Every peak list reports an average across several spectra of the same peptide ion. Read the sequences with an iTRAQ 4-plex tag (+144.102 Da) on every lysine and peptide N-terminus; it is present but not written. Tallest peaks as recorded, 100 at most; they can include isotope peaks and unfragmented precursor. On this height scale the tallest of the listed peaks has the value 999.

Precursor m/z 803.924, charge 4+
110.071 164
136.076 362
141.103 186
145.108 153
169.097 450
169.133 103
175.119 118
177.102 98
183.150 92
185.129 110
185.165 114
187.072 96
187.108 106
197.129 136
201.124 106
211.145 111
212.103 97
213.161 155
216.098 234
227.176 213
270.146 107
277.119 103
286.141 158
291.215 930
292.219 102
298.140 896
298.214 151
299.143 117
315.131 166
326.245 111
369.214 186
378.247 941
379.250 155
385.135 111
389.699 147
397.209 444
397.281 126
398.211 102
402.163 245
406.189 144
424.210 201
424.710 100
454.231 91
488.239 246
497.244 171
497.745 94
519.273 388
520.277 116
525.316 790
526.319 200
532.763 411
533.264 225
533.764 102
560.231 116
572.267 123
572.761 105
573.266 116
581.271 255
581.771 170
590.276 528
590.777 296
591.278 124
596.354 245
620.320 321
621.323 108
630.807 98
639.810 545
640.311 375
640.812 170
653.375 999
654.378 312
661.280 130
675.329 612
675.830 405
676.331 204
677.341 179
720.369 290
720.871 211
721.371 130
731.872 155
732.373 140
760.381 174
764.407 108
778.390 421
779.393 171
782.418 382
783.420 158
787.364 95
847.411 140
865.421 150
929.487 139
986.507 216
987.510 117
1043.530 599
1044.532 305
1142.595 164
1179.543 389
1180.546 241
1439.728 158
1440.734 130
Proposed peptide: NM[+15.9949]ITGTSQADVALLVVPAEVGGFEGAFSK
Match confidence: confident
Chemical formula: C137[13C]6H230N34[15N]2O45S; Bond coverage: 17 of 28; Order not fixed by the main ion series: N1-M2, G5-T6, Q8-D10, V11-V16, P17-E19
Assignments: y1 291.215 | y2 378.247 | y3 525.316 | y4 596.354 | y5 653.375 | y6 782.418 | y7 929.487 | y8 986.507 | y9 1043.530 | y10 1142.595 | y13 1439.728 | y13(2+) 720.369 | b2 406.189 | b3 519.273 | b4 620.320 | b6 778.390 | b7 865.421 | b10 1179.543 | y6-H2O 764.407 | b6-H2O 760.381 | b7-H2O 847.411 | PA-CO internal 141.103 | PA internal 169.097 | VP-CO internal 169.133 | AL internal 185.129 | LV-CO internal 185.165 | AD internal 187.072 | VP internal 197.129 | LV internal 213.161 | SQ internal 216.098 | LL internal 227.176 | FE internal 277.119 | ADV internal 286.141 | PAE internal 298.140 | ALL internal 298.214 | QAD internal 315.131 | LLV internal 326.245 | VPAE internal 397.209 | VALL internal 397.281 | SQAD internal 402.163 | PAEVG internal 454.231 | cleaved tag 145.108 | y1+i 292.219 | PAE internal+i 299.143 | y2+i 379.250 | VPAE internal+i 398.211 | b3+i 520.277 | y3+i 526.319 | b4+i 621.323 | y5+i 654.378 | y13(2+)+i 720.871 | y13(2+)+2i 721.371 | b6+i 779.393 | y6+i 783.420 | y8+i 987.510 | y9+i 1044.532 | b10+i 1180.546 | y13+i 1440.734

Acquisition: The sample originates from Plasmodium falciparum. Fragmentation was done with HCD.